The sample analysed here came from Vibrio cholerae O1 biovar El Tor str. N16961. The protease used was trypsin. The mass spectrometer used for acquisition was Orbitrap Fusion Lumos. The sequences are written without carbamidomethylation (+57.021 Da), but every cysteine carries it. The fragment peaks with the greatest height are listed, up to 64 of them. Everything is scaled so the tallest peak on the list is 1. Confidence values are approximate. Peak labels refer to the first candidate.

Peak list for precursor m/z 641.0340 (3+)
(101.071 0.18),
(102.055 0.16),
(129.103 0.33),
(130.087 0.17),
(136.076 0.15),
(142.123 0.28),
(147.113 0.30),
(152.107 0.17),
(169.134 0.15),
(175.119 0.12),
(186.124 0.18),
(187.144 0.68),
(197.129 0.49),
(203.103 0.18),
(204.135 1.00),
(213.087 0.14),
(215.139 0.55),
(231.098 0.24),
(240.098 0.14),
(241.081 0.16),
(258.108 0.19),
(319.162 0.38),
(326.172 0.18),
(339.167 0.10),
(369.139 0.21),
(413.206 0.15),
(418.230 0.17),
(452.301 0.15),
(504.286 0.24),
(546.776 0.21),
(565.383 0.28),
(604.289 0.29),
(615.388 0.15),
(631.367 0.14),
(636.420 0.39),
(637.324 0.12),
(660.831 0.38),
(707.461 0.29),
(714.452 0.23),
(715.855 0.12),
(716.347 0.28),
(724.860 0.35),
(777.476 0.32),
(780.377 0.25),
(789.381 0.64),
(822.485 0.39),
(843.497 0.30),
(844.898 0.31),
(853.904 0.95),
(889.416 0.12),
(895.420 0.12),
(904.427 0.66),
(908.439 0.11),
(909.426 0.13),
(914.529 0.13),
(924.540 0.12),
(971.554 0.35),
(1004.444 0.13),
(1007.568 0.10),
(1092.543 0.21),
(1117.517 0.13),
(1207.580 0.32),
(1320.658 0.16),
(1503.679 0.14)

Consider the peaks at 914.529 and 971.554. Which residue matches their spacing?
The peaks are 57.025 apart, matching glycine (G) with residue mass 57.021.

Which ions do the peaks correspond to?
b(8) = 822.49 | b(6) = 636.42 | y(9) = 971.55 | y(1)-H2O = 129.10 | y(7) = 843.50 | y(1) = 147.11 | b(7) = 707.46 | b(5) = 565.38 | b(10)^2 = 504.29 | y(6) = 714.45 | internal AAD = 258.11 | imm(Q) = 101.07 | y(1)-NH3 = 130.09 | imm(E) = 102.06 | b(4) = 452.30 | y(5) = 615.39 | y(8) = 914.53 | b(10) = 1007.57

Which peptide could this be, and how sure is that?
RPVVIAADQGAEVQQLVK (prob. 0.99)
Probable co-eluting peptide: LTEEQLDNFRQEVDGK [z=3] - y(2) = 204.14 | b(2) = 215.14 | y(3) = 319.16 | y(4) = 418.23 | y(9) = 1092.54 | y(10) = 1207.58 | y(11) = 1320.66